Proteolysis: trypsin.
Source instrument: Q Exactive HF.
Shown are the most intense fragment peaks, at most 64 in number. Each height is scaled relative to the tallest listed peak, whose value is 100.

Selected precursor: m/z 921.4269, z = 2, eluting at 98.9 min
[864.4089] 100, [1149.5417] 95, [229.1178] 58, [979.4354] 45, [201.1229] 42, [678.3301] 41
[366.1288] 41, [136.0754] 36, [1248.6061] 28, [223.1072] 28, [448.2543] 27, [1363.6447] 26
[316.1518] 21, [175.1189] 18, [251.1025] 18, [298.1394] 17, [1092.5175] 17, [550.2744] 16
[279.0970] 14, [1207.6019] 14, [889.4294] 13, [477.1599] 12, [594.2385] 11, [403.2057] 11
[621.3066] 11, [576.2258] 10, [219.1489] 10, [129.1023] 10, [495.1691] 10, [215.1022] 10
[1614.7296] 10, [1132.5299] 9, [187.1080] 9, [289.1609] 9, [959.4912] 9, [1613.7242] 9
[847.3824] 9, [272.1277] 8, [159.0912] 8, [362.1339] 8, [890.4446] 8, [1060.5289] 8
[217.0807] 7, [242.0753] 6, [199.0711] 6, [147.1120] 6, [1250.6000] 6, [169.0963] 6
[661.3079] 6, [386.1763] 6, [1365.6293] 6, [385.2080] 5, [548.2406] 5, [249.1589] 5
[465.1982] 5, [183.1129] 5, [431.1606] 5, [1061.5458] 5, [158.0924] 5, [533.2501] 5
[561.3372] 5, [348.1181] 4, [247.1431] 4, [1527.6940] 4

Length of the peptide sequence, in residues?
It has 16 residues.

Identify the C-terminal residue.
Arginine (R)

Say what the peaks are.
{"y7+": 864.4089, "y10+": 1149.5417, "b2+": 229.1178, "y8+": 979.4354, "a2+": 201.1229, "y6+": 678.3301, "SYD internal": 366.1288, "immonium Y": 136.0754, "y11+": 1248.6061, "SY-CO internal": 223.1072, "y12+": 1363.6447, "b3+": 316.1518, "y1+": 175.1189, "SY internal": 251.1025, "b3-H2O+": 298.1394, "y9+": 1092.5175, "y4+": 550.2744, "YD internal": 279.0970, "b5+": 594.2385, "y3+": 403.2057, "y5+": 621.3066, "b5-H2O+": 576.2258, "ESYD internal": 495.1691, "DV internal": 215.1022, "y14+ isotope": 1614.7296, "DV-CO internal": 187.1080, "y2+": 289.1609, "y14+": 1613.7242, "y7-NH3+": 847.3824, "immonium W": 159.0912, "ES internal": 217.0807, "ES-H2O internal": 199.0711, "y6-NH3+": 661.3079, "y3-NH3+": 386.1763, "DVGL internal": 385.2080, "SYDV internal": 465.1982, "y1-NH3+": 158.0924, "y4-NH3+": 533.2501, "SYD-H2O internal": 348.1181}

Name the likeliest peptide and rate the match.
VESYDVGLDWGAFNNR
Chance of being right: 0.99
Other candidates: none in contention